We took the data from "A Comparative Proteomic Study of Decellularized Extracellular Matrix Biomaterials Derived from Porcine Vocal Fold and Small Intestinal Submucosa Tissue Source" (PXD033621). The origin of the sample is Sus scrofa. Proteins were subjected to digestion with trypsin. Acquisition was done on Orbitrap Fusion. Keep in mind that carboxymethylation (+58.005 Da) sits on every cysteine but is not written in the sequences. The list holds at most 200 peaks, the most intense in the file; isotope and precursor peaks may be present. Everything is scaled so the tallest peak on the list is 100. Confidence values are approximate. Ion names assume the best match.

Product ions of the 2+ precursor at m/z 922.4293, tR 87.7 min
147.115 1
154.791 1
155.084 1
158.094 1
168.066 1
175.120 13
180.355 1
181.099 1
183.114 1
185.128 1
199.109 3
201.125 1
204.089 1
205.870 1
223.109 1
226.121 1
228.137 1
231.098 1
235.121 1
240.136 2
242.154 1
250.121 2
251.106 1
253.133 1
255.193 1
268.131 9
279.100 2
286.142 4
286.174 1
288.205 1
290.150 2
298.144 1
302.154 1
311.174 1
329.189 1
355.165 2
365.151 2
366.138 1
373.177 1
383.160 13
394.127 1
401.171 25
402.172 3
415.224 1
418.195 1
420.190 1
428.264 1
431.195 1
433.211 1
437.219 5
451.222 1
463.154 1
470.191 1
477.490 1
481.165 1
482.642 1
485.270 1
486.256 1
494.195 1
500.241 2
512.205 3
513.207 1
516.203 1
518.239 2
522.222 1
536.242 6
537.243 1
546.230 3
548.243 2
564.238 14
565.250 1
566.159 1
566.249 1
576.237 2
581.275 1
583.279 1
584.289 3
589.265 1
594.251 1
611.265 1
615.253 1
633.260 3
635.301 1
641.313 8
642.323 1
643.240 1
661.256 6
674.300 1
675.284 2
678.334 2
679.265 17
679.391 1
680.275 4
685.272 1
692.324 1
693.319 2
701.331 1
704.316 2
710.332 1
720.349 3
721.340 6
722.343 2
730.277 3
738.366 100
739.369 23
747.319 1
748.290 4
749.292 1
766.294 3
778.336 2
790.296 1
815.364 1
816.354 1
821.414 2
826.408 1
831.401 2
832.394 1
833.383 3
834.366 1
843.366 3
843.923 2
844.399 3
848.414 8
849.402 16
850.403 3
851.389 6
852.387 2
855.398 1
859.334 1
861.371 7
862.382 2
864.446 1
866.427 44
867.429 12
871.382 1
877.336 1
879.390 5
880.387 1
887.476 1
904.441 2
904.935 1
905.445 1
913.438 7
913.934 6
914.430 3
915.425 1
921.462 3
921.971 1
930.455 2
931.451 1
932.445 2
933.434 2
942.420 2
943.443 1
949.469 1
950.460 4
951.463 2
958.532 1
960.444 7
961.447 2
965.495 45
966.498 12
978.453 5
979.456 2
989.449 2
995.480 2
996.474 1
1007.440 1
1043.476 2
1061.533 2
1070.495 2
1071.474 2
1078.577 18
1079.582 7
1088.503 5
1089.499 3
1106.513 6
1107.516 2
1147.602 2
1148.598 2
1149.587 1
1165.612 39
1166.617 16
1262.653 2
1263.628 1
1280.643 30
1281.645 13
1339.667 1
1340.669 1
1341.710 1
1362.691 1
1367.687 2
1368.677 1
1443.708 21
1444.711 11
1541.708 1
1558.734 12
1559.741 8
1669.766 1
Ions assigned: y1 +R at 175.120, y2 +D at 290.150, y3 +F at 437.219, y4 +F at 584.289, y5 +G at 641.313, y6 +P at 738.366, y7 +Q at 866.427, y8 +V at 965.495, y9 +L at 1078.577, y10 +S at 1165.612, y11 +D at 1280.643, y12 +Y at 1443.708, y13 +D at 1558.734, y14++ +K at 843.923, b2 +(+27.99)-EK at 286.142, b3 +D at 401.171, b4 +Y at 564.238, b5 +D at 679.265, b6 +S at 766.294, b7 +L at 879.390, b8 +V at 978.453, b9 +Q at 1106.513, b14 at 1669.766, y1-NH3 at 158.094, y3-NH3 at 420.190, y6-H2O at 720.349, y6-NH3 at 721.340, y7-H2O at 848.414, y7-NH3 at 849.402, y10-H2O at 1147.602, y13-NH3 at 1541.708, b2-H2O at 268.131, b3-H2O at 383.160, b4-H2O at 546.230, b5-H2O at 661.256, b6-H2O at 748.290, b7-H2O at 861.371, b7-H2O++ at 431.195, b8-H2O at 960.444, b9-H2O at 1088.503, a3 at 373.177, a4 at 536.242, a7 at 851.389, a8 at 950.460, prec-H2O++ at 913.438, internal PG at 155.084, internal SL-H2O at 183.114, internal SL at 201.125, internal QP at 226.121, internal VQ at 228.137, internal DY-CO at 251.106, internal DY at 279.100, internal PGF at 302.154, internal DYD at 394.127, internal DSLV at 415.224, internal DYDS at 481.165, internal KDYD at 522.222, b3 13C at 402.172, a4 13C at 537.243, y6-NH3 13C at 722.343, y6 13C at 739.369, b6-H2O 13C at 749.292, y7-NH3 13C at 850.403, a7 13C at 852.387, b7-H2O 13C at 862.382, y7 13C at 867.429, b7 13C at 880.387, prec-H2O++ 13C at 913.934, prec-H2O++ 13C2 at 914.430, a8 13C at 951.463, b8-H2O 13C at 961.447, y8 13C at 966.498, b8 13C at 979.456, y9 13C at 1079.582, b9-H2O 13C at 1089.499, b9 13C at 1107.516, y10-H2O 13C at 1148.598, y10 13C at 1166.617, y11 13C at 1281.645, y12 13C at 1444.711, y13 13C at 1559.741
Leading candidate: (+27.99)-EKDYDSLVQPGFFDR
Assignment confidence: probable, 90%
Other possibilities: n/a
Modifications: formylation on the N-terminus | Molecular formula: C83H118N20O28 | Monoisotopic mass: 1842.8424 Da | Error: +0.9 ppm | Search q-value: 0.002 | Neutral mass: 1842.844 Da | Residues the ladder does not order: none